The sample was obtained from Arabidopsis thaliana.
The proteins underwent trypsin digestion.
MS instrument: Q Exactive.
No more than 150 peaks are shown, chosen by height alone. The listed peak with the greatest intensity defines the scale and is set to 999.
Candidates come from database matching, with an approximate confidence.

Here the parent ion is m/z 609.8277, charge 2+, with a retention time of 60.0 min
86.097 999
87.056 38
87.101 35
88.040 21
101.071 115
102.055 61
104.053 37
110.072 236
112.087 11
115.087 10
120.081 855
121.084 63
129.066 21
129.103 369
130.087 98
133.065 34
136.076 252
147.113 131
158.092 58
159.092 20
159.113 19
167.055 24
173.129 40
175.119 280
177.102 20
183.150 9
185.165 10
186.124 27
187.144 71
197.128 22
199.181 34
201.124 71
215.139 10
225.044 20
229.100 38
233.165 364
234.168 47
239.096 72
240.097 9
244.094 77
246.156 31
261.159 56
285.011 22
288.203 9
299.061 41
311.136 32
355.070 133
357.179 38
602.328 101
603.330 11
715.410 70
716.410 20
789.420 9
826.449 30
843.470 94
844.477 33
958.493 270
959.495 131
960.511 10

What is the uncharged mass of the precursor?
Mass (neutral) 1217.641 Da, computed as (m/z − 1.00728) × 2.

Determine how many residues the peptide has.
10 residues in total.

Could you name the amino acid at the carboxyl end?
R, that is, arginine.

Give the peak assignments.
175.119 (y(1)+) | 246.156 (y(2)+) | 602.328 (y(5)+) | 715.410 (y(6)+) | 843.470 (y(7)+) | 958.493 (y(8)+) | 261.159 (b(2)+) | 158.092 (y(1)-NH3+) | 826.449 (y(7)-NH3+) | 233.165 (a(2)+) | 244.094 (int(DQ)) | 357.179 (int(IDQ)) | 86.097 (L/I immonium) | 87.056 (N immonium) | 88.040 (D immonium) | 101.071 (Q immonium) | 102.055 (E immonium) | 112.087 (R-NH3 immonium) | 120.081 (F immonium) | 87.101 (L/I immonium isotope) | 121.084 (F immonium isotope) | 234.168 (a(2)+ isotope) | 603.330 (y(5)+ isotope) | 716.410 (y(6)+ isotope) | 844.477 (y(7)+ isotope) | 959.495 (y(8)+ isotope)

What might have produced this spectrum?
FIDQLNEIAR
Estimated probability: 0.99

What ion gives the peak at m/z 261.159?
The identity of the m/z 261.159 peak is b(2)+: the first 2 residues (FI), charge 1+.

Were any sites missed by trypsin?
It has none.

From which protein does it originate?
Uncharacterized protein At3g23190 (At3g23190, Q570L1), residues 153 to 162.